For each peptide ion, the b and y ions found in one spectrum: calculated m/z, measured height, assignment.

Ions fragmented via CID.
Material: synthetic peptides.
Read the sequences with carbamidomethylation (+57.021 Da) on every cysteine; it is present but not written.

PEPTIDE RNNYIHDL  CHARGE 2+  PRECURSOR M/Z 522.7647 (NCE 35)
247.129 3 y2
271.151 2 b2
331.174 1 b5(2+)
384.188 18 y3
385.194 11 b3
399.704 45 b6(2+)
457.217 100 b7(2+)
497.272 6 y4
548.258 8 b4
660.335 3 y5
661.342 73 b5
774.378 2 y6
798.401 9 b6

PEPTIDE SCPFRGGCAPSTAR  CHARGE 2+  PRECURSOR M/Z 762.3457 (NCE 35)
246.156 2 y2
248.070 5 b2
347.204 3 y3
434.236 2 y4
492.191 2 b4
497.205 2 b9(2+)
516.754 6 y10(2+)
531.289 34 y5
545.732 1 b10(2+)
589.247 1 b11(2+)
590.288 2 y11(2+)
602.326 18 y6
638.814 37 y12(2+)
639.771 3 b12(2+)
648.292 28 b5
675.290 3 b13(2+)
705.314 4 b6
718.830 9 y13(2+)
819.378 14 y8
876.399 100 y9
922.366 9 b8
993.403 48 b9
1032.500 1 y10
1090.456 2 b10
1177.488 7 b11
1278.535 7 b12
1349.573 24 b13

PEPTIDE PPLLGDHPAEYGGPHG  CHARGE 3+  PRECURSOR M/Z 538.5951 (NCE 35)
195.113 1 b2
213.098 3 y2
308.197 2 b3
310.151 3 y3
365.698 13 b7(2+)
367.172 4 y4
414.224 7 b8(2+)
421.281 3 b4
424.194 13 y5
442.698 100 y9(2+)
449.743 27 b9(2+)
478.302 2 b5
511.228 6 y10(2+)
514.264 65 b10(2+)
587.257 20 y6
593.329 14 b6
595.796 5 b11(2+)
597.252 6 y12(2+)
624.306 3 b12(2+)
652.817 18 b13(2+)
653.794 24 y13(2+)
701.344 13 b14(2+)
710.336 20 y14(2+)
716.300 32 y7
730.388 69 b7
758.863 61 y15(2+)
787.337 13 y8
884.390 17 y9
1021.449 1 y10

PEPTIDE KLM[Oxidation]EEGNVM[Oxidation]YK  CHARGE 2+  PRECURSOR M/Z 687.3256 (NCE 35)
310.176 15 y2
457.212 15 y3
614.273 8 b10(2+)
623.278 100 y10(2+)
647.307 23 b5
727.344 23 y6
856.387 23 y7
917.440 15 b8
985.430 23 y8
1064.475 15 b9
1132.465 15 y9
1245.549 15 y10

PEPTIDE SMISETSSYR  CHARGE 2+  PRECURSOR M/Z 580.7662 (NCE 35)
175.119 3 y1
219.080 28 b2
332.164 19 b3
338.182 9 y2
371.672 10 y6(2+)
415.188 3 y7(2+)
419.196 8 b4
425.214 14 y3
471.730 43 y8(2+)
512.246 30 y4
537.250 11 y9(2+)
548.238 33 b5
613.294 44 y5
649.286 11 b6
736.318 6 b7
742.337 27 y6
823.350 5 b8
829.369 100 y7
942.453 62 y8
986.414 4 b9

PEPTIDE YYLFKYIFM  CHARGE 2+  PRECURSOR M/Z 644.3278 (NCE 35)
297.127 39 y2
327.134 48 b2
410.211 2 y3
440.218 22 b3
481.264 5 y7(2+)
496.268 3 b7(2+)
562.796 4 y8(2+)
569.802 19 b8(2+)
573.274 9 y4
587.286 19 b4
701.369 20 y5
715.381 7 b5
848.438 52 y6
878.445 5 b6
961.522 100 y7
991.529 68 b7
1124.585 4 y8
1138.597 43 b8

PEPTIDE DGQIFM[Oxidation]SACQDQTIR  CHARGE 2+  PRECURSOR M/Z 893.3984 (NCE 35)
288.203 6 y2
301.114 15 b3
389.251 24 y3
414.198 17 b4
517.309 24 y4
561.267 16 b5
613.269 4 y10(2+)
632.336 38 y5
686.803 20 y11(2+)
708.302 33 b6
743.345 23 y12(2+)
760.395 37 y6
795.334 13 b7
807.374 12 y13(2+)
835.885 10 y14(2+)
866.371 36 b8
920.425 85 y7
991.463 42 y8
1026.402 14 b9
1078.495 100 y9
1154.460 17 b10
1225.530 67 y10
1269.487 17 b11
1372.598 83 y11
1397.546 24 b12
1485.682 12 y12
1498.594 8 b13
1611.678 22 b14